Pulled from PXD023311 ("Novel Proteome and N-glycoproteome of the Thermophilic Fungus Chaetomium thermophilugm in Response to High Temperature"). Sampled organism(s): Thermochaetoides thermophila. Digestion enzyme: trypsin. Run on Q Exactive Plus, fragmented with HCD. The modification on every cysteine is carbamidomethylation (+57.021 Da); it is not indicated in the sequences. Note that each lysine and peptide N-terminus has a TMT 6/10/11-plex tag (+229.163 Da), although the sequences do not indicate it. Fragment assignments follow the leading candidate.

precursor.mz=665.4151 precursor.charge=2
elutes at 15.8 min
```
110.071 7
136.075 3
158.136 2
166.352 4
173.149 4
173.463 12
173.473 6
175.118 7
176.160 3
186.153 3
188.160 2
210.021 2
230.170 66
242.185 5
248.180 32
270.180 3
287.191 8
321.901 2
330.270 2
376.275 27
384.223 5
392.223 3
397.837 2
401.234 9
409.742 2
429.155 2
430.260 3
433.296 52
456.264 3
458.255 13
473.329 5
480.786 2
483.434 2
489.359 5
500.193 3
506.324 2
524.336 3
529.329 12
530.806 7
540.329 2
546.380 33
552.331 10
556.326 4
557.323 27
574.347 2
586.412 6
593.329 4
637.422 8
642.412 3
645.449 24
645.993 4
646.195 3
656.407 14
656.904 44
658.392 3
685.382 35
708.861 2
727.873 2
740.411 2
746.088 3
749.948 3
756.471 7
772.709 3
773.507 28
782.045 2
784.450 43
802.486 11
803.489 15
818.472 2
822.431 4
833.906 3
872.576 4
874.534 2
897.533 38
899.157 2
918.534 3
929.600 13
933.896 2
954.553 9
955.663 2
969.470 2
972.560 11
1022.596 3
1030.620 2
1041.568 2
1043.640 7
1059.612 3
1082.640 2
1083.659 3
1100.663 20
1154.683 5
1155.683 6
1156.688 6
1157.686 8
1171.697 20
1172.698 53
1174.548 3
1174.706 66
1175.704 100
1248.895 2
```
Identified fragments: 230.170 = tag ion, 433.296 = y2, 656.904 = p-17^2, 784.450 = b6, 897.533 = b7, 685.382 = b5, 546.380 = y3, 773.507 = y5, 376.275 = y1, 557.323 = b4, 645.449 = y4, 656.407 = p-18^2, 458.255 = b3, 929.600 = y7, 529.329 = a4, 954.553 = b8, 401.234 = b2, 287.191 = b1, 1043.640 = y8, 384.223 = internal GVQV, 872.576 = y6, 430.260 = a3, 270.180 = internal VIG
Sequence: GNGVQVIGK - 99%
Monoisotopic mass: 1328.8182 Da
Mass error: -1.9 ppm
Backbone bonds with an ion: 8 of 8
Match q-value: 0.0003
From protein: Single-stranded DNA binding protein 12k chain-like protein (CTHT_0028860, G0S7U6)
Position in protein: 57-65
Organism: Chaetomium thermophilum
Precursor neutral mass: 1328.816 Da
Order not shown by the fragments: none